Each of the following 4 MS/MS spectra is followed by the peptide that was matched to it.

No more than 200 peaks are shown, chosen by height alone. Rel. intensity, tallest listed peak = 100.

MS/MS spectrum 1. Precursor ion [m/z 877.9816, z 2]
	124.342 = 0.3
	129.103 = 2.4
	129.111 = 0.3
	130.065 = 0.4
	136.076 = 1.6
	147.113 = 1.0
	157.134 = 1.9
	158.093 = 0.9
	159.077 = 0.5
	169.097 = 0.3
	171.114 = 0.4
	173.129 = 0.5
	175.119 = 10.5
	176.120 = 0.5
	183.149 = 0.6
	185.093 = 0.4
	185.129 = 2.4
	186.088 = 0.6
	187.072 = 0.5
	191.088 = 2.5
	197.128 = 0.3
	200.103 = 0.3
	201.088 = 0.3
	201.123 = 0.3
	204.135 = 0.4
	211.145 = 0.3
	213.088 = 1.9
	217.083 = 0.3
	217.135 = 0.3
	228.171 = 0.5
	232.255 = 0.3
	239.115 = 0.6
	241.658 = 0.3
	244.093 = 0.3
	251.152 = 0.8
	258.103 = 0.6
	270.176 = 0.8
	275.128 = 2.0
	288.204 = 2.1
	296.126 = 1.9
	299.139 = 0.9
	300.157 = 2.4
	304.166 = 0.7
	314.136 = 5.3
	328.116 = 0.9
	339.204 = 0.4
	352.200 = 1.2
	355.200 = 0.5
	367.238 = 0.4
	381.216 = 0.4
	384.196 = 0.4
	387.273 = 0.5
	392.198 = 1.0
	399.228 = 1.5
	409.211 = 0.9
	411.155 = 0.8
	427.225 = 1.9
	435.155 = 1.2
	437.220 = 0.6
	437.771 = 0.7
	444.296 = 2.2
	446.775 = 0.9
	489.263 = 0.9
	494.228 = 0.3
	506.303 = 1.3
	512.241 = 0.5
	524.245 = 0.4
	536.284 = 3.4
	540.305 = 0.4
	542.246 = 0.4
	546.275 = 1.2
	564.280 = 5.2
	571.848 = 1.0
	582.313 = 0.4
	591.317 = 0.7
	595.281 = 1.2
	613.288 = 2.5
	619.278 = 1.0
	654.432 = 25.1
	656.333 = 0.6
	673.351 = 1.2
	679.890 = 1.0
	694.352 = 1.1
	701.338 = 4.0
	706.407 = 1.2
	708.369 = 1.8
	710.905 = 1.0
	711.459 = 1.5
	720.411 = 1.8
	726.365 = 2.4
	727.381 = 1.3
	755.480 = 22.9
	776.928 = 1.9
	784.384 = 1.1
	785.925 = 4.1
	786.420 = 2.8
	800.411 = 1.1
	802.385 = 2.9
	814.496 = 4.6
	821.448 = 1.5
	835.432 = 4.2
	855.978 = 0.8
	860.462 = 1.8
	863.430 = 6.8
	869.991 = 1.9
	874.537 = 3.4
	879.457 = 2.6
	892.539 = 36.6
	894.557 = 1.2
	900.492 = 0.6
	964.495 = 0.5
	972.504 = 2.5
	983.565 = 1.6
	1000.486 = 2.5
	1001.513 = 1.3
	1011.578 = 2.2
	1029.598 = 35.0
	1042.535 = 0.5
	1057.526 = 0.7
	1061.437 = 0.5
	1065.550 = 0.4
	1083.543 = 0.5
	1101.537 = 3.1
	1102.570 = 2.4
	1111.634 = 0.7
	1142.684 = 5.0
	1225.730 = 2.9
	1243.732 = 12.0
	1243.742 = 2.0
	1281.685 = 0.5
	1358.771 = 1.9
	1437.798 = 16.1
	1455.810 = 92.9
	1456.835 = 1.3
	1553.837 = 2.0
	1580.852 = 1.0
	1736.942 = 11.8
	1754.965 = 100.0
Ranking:
1. LADPDTLHHTPIGVLR 0.99
Ions assigned: a2 157.134 | y1-NH3 158.093 | int. AD-CO 159.077 | int. IG 171.114 | y1 175.119 | y1 M+1 176.120 | int. PI-CO 183.149 | int. DP-CO 185.093 | b2 185.129 | int. AD 187.072 | int. PI 211.145 | int. DP 213.088 | int. DT 217.083 | int. HT 239.115 | int. LH 251.152 | int. HH 275.128 | y2 288.204 | int. PDT-H2O 296.126 | b3 300.157 | int. PDT 314.136 | int. DPD 328.116 | int. TLH 352.200 | int. PIGV 367.238 | y3 387.273 | y8-H2O²⁺ 437.771 | y4 444.296 | y8²⁺ 446.775 | b5-H2O 494.228 | y9-H2O²⁺ 506.303 | b5 512.241 | int. PDTLH 564.280 | y10²⁺ 571.848 | b6 613.288 | y6 654.432 | y12²⁺ 679.890 | int. PDTLHH 701.338 | b7 726.365 | y7 755.480 | y14²⁺ 785.925 | y14²⁺ M+1 786.420 | y15²⁺ 821.448 | a8 835.432 | b8 863.430 | y8-H2O 874.537 | y8 892.539 | b9 1000.486 | y9 1029.598 | b10 1101.537 | y10 1142.684 | y11-H2O 1225.730 | y11 1243.732 | y12 1358.771 | y13-H2O 1437.798 | y13 1455.810 | b15 1580.852 | precursor 1754.965

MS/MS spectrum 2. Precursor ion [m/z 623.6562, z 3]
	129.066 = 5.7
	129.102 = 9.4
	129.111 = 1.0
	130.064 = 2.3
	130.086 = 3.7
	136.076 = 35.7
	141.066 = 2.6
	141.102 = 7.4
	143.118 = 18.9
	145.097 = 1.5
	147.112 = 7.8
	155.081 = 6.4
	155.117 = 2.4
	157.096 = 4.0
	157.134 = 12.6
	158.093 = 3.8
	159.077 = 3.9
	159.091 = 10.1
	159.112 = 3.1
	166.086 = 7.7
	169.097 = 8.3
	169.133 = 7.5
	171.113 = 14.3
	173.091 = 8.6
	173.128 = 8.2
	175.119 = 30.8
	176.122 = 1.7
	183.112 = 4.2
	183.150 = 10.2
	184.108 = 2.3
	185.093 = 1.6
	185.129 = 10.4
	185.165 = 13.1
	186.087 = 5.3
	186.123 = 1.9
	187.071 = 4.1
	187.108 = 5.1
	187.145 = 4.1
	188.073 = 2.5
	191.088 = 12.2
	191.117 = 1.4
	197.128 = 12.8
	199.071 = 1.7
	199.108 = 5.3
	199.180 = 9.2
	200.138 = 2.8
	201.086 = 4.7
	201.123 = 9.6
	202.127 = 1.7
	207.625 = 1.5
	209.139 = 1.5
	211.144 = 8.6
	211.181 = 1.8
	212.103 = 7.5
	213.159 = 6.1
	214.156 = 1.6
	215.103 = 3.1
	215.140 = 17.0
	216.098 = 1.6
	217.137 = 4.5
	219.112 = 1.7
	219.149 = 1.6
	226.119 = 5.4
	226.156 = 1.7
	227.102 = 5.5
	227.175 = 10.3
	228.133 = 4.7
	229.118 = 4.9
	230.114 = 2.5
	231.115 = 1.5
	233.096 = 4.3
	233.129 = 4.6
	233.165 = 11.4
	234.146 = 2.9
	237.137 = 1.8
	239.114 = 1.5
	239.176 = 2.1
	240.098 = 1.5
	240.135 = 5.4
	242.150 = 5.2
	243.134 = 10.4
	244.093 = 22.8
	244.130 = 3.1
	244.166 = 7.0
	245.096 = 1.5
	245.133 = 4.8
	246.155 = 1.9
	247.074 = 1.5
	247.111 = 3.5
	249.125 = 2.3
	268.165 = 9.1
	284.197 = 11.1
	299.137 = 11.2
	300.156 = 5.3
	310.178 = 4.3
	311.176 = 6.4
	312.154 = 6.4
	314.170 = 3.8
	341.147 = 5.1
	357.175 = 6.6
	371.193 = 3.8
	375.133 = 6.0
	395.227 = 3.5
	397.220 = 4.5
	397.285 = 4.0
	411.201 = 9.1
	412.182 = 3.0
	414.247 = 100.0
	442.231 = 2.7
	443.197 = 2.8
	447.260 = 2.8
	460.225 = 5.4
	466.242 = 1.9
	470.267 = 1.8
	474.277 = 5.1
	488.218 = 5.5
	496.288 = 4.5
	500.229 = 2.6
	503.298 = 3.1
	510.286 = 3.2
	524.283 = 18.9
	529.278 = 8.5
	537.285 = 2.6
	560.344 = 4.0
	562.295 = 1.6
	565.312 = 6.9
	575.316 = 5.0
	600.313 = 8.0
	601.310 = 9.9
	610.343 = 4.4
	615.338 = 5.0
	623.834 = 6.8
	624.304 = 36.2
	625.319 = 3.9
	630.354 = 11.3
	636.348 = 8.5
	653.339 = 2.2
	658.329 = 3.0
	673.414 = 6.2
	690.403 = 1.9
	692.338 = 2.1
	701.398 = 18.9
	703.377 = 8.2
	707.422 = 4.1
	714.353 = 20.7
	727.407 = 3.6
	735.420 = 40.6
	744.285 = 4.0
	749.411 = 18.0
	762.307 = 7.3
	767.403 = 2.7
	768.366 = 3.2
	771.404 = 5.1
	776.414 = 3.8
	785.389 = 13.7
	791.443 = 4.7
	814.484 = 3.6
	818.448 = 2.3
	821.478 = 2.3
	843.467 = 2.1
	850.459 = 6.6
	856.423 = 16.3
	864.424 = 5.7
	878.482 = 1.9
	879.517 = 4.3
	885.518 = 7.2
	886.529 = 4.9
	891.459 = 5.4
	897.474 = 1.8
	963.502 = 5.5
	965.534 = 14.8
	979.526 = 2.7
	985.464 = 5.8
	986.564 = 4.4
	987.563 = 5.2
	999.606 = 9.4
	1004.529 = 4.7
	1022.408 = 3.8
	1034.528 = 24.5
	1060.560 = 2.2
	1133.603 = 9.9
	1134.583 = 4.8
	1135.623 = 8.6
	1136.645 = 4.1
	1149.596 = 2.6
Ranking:
1. AGDMIILGIEAANADPAAR 0.99
Ions assigned: b2 129.066 | y1-NH3 158.093 | y1 175.119 | y1 M+1 176.122 | y4²⁺ 207.625 | a3 216.098 | int. PAA 240.135 | b3 244.093 | b3 M+1 245.096 | y2 246.155 | int. ILG 284.197 | int. GIE 300.156 | int. IEA 314.170 | int. GIEA 371.193 | b4 375.133 | y4-NH3 397.220 | y4 414.247 | a5 460.225 | b5 488.218 | y5 529.278 | y6 600.313 | b6 601.310 | y7 714.353 | y8-NH3 768.366 | b8 771.404 | y8 785.389 | y9 856.423 | y10 985.464

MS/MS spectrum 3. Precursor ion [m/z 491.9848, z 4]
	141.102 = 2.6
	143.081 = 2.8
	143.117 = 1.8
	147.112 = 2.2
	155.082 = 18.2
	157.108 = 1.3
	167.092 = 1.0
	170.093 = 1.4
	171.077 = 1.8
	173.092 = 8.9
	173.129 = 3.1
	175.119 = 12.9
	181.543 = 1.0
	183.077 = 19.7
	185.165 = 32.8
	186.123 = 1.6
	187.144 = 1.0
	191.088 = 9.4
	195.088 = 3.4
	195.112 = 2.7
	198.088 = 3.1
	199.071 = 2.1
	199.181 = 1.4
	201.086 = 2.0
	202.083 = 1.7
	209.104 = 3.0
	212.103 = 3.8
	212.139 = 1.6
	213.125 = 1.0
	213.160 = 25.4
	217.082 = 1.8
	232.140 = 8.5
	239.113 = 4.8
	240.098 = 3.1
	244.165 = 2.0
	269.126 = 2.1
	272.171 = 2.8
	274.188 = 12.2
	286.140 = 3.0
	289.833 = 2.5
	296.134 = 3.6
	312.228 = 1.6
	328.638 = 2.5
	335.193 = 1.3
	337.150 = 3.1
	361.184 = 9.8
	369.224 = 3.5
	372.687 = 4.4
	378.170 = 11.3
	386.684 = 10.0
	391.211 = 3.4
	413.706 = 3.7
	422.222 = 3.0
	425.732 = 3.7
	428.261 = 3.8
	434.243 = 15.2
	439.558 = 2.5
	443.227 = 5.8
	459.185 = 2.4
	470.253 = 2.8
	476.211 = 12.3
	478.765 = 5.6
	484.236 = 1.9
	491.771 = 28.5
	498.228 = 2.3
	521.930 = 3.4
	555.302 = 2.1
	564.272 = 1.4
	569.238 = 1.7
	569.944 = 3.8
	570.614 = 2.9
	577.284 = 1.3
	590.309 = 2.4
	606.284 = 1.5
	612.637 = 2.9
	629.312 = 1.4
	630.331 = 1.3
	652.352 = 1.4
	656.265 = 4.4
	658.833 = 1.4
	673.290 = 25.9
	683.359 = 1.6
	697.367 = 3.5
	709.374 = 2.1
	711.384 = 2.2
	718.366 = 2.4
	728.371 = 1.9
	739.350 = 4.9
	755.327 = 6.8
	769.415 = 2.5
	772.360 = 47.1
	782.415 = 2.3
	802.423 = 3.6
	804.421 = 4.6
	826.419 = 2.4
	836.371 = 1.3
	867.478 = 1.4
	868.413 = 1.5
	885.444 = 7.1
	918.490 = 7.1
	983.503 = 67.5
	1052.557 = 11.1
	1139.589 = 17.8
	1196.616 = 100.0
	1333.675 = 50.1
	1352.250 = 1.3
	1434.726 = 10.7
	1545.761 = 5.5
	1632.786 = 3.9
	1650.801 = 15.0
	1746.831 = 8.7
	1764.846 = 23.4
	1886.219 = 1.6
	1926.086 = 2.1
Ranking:
1. EAGGSETHGSGGAPTGSRPPR 0.99
Ions assigned: y1-H2O 157.108 | int. HG-CO 167.092 | a2 173.092 | y1 175.119 | b2-H2O 183.077 | int. HG 195.088 | int. PP 195.112 | int. SE-H2O 199.071 | b2 201.086 | int. GGS 202.083 | int. SE 217.082 | int. TH 239.113 | b3-H2O 240.098 | y2 272.171 | y8³⁺ 289.833 | int. THG 296.134 | y6²⁺ 335.193 | y3 369.224 | y8-NH3²⁺ 425.732 | y8²⁺ 434.243 | y16³⁺ 521.930 | y18³⁺ 569.944 | y20³⁺ 612.637 | y6-NH3 652.352 | y14-NH3²⁺ 658.833 | y8 867.478 | y11 1052.557 | y12 1139.589 | y13 1196.616 | y14 1333.675 | y15 1434.726 | y16-H2O 1545.761 | y17-H2O 1632.786 | y17 1650.801 | y19-H2O 1746.831 | y19 1764.846

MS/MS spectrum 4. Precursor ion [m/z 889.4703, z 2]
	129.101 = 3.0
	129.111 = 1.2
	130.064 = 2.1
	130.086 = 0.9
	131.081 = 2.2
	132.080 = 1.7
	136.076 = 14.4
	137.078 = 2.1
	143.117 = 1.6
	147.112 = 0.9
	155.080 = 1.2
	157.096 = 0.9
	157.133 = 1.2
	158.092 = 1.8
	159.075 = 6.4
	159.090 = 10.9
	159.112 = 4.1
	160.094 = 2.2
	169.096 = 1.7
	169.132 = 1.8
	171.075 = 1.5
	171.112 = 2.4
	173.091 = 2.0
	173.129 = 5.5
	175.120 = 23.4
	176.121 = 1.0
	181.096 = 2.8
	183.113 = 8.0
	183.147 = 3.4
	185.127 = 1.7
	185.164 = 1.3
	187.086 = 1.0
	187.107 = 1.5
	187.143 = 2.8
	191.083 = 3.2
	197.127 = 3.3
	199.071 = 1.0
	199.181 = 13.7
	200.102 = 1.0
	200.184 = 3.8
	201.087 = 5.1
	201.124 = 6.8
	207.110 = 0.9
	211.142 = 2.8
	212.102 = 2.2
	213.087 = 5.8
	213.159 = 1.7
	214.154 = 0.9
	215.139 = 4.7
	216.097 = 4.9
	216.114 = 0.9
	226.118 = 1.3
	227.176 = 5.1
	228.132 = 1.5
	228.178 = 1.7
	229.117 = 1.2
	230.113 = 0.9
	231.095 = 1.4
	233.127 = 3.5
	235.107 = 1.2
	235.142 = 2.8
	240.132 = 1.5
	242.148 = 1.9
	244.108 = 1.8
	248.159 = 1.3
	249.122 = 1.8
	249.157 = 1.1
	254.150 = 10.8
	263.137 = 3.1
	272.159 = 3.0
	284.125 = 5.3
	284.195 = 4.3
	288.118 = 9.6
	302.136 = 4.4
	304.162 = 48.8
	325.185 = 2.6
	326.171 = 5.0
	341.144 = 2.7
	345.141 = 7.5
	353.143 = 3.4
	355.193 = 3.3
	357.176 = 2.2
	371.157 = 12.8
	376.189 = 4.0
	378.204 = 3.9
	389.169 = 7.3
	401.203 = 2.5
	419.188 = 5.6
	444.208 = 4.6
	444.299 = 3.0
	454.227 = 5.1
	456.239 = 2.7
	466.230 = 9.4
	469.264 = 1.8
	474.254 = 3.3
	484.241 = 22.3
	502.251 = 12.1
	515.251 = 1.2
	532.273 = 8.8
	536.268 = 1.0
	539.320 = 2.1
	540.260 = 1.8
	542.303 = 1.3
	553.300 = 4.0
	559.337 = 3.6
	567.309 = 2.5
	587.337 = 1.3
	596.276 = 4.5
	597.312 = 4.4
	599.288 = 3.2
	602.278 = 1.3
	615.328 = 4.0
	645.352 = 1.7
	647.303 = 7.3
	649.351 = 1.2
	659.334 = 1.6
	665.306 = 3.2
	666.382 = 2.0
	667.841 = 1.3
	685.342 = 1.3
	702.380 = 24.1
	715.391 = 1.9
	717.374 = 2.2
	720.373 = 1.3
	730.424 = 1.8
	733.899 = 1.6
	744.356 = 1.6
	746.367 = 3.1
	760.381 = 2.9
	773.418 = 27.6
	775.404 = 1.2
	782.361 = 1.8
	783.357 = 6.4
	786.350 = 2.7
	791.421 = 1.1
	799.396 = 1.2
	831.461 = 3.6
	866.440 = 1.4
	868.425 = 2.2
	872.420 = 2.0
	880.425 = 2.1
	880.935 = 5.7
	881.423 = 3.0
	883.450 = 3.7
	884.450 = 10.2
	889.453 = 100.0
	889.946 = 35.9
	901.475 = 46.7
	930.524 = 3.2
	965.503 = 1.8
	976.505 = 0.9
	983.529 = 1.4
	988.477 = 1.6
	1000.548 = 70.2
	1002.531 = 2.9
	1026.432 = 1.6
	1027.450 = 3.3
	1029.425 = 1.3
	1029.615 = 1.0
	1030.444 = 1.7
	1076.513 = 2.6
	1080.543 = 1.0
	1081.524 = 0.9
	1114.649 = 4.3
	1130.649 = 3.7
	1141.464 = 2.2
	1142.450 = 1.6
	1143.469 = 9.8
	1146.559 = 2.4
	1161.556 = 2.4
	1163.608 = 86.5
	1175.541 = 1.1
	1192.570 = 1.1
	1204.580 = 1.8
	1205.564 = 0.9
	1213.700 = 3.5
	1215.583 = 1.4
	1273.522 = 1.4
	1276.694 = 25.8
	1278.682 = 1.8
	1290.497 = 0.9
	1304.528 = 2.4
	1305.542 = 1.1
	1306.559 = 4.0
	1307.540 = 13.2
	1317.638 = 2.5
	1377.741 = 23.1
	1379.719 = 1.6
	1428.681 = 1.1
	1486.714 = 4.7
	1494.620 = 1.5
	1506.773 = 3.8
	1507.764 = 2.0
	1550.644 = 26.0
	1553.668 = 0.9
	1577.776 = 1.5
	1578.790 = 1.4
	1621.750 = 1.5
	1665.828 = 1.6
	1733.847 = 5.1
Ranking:
1. ISAETLYVQAGILDER 0.99
Ions assigned: int. SA-CO 131.081 | Y immonium 136.076 | Y immonium M+1 137.078 | int. GI-CO 143.117 | y1-NH3 158.092 | int. SA 159.075 | int. GI 171.112 | int. AE-CO 173.091 | a2 173.129 | y1 175.120 | y1 M+1 176.121 | b2-H2O 183.113 | int. TL-CO 187.143 | int. TL-H2O 197.127 | int. IL-CO 199.181 | int. QA 200.102 | int. IL-CO M+1 200.184 | int. AE 201.087 | b2 201.124 | int. TL 215.139 | int. IL 227.176 | int. VQ 228.132 | int. IL M+1 228.178 | int. LD 229.117 | b3-H2O 254.150 | int. YV 263.137 | b3 272.159 | int. AET-H2O 284.125 | int. GIL 284.195 | int. SAE 288.118 | int. AET 302.136 | y2 304.162 | int. TLY 378.204 | int. SAET 389.169 | b4 401.203 | y3 419.188 | a5 474.254 | b5-H2O 484.241 | b5 502.251 | y4-NH3 515.251 | y4 532.273 | a6 587.337 | b6 615.328 | y5 645.352 | y6 702.380 | b7-H2O 760.381 | y7 773.418 | y8-NH3 884.450 | y8 901.475 | y9 1000.548 | y10 1163.608 | y11 1276.694 | y12 1377.741 | y13 1506.773 | y13 M+1 1507.764

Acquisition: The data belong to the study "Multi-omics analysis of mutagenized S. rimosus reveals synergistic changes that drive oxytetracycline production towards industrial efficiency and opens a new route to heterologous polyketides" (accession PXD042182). organism=Streptomyces rimosus subsp. rimosus. Multi-omics comparison of wild-type Streptomyces rimosus with a classical-mutagenesis oxytetracycline hyperproducer, and a derivative in which the oxytetracycline cluster was deleted, grown in mannitol minimal medium. Label-free proteomes were taken during the oxytetracycline production phase (24 h) in biological triplicates. The runs here are MaxQuant peak-list partitions that each contain spectra from all samples. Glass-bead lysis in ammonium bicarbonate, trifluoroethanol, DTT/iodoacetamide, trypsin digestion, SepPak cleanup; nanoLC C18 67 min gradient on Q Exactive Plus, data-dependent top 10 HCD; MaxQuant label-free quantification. The digesting enzyme was trypsin. Charge deconvolution was applied to those fragments whose charge was readable.